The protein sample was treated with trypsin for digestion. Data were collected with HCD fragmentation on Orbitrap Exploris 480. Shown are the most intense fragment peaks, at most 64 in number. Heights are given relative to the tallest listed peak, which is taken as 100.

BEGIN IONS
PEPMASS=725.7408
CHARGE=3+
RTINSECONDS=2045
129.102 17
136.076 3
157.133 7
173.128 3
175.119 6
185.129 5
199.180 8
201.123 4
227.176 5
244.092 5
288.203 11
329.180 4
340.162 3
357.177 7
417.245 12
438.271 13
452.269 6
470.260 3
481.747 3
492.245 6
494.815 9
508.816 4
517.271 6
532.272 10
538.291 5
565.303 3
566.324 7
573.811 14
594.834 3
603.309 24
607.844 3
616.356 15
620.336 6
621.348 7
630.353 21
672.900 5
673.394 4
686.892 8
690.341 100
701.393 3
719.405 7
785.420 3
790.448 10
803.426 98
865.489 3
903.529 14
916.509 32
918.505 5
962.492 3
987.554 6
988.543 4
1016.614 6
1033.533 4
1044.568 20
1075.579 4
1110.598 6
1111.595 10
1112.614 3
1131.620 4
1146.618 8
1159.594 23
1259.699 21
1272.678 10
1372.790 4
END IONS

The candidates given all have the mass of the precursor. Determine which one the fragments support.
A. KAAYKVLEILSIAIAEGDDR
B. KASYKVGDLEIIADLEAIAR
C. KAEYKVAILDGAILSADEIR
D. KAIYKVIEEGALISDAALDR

C - KAEYKVAILDGAILSADEIR. Ion types: b and y; matched: 8 for A, 2 for B, 27 for C and 5 for D.

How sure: high
Fragment assignments: imm(Y) (136.076), internal AI-CO (157.133), internal LS-CO (173.128), y1 (175.119), internal AI (185.129), internal IL-CO (199.180), internal LS (201.123), internal IL (227.176), internal DGA (244.092), y2 (288.203), b3 (329.180), internal LDGA (357.177), y3 (417.245), b8^2 (452.269), b4 (492.245), y4 (532.272), b10^2 (566.324), b11^2 (594.834), y5 (603.309), b5 (620.336), b12-H2O^2 (621.348), b12^2 (630.353), b13^2 (686.892), y6 (690.341), b6-H2O (701.393), b6 (719.405), y7-H2O (785.420), b7 (790.448), y7 (803.426), b8 (903.529), y8 (916.509), y9 (987.554), y18^2 (988.543), b9 (1016.614), y10 (1044.568), y11 (1159.594), b12 (1259.699), y12 (1272.678), b13 (1372.790)